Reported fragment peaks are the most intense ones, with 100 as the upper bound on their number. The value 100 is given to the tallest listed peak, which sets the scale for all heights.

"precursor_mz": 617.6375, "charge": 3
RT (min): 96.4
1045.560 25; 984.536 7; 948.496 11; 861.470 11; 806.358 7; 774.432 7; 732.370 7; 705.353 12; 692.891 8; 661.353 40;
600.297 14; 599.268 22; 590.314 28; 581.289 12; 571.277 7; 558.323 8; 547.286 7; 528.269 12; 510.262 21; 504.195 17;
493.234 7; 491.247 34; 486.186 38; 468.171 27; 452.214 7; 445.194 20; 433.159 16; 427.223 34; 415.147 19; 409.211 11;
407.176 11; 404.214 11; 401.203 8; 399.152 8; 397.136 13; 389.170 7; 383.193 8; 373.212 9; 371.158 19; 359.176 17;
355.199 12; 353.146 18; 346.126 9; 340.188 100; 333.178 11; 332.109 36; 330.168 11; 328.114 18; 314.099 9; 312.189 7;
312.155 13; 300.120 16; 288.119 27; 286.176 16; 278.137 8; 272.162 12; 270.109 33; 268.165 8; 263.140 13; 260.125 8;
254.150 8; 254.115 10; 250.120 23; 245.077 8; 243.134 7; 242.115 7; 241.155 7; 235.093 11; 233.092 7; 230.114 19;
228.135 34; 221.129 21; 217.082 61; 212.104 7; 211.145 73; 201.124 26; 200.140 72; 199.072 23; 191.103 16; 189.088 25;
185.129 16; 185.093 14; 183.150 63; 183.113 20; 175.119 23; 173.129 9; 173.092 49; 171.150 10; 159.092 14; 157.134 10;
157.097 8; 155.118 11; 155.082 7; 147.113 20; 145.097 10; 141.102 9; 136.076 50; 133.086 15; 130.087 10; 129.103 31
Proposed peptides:
* NIMMTQSPSSLAVSAGEK | 0.99
Elemental formula: C76H131N21O28S2; Precursor mass error: -0.4 ppm; Bond coverage: 12 of 17
Ions assigned:
200.140  a2
661.353  y7
228.135  b2
491.247  y5
129.103  y1-H2O
590.314  y6
1045.560  y11
147.113  y1
359.176  b3
948.496  y10
404.214  y4
333.178  y3
861.470  y9
130.087  y1-NH3
806.358  b7
774.432  y8

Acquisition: Digest: trypsin. Recorded with HCD fragmentation (instrument: Q Exactive HF).